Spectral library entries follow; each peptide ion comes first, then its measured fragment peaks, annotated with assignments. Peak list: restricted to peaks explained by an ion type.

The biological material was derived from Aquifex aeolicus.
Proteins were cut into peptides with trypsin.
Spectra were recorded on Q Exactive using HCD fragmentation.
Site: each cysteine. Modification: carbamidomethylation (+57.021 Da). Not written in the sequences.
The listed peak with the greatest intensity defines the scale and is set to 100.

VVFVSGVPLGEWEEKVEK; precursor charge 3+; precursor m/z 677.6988
159.091 / 11 <W immonium>; 171.149 / 62 <a(2)>; 199.144 / 39 <b(2)>
226.118 / 5 <internal-VSG-H2O>; 244.129 / 11 <internal-VSG>; 346.212 / 14 <b(3)>
391.197 / 16 <internal-FVSG>; 397.206 / 5 <internal-PLGE>; 503.311 / 12 <y(4)>
672.345 / 78 <y(11)(2+)>; 761.405 / 5 <y(6)>; 793.905 / 16 <y(14)(2+)>
916.977 / 6 <y(16)(2+)>; 929.458 / 6 <y(7)-H2O>; 930.454 / 8 <y(7)-NH3>
947.468 / 45 <y(7)>; 1058.498 / 11 <y(8)-H2O>; 1059.500 / 23 <y(8)-NH3>
1076.507 / 100 <y(8)>; 1133.547 / 22 <y(9)>; 1246.633 / 6 <y(10)>
1343.682 / 72 <y(11)>; 1586.798 / 5 <y(14)>
Confidence in the match: 99%

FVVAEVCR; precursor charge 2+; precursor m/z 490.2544
171.112 / 4 <internal-VA>; 175.119 / 13 <y(1)>; 219.149 / 66 <a(2)>
247.144 / 37 <b(2)>; 318.121 / 5 <y(2)-NH3>; 417.190 / 5 <y(3)-NH3>
434.217 / 14 <y(3)>; 563.261 / 17 <y(4)>; 634.299 / 43 <y(5)>
733.367 / 100 <y(6)>; 832.435 / 5 <y(7)>
Confidence in the match: 99%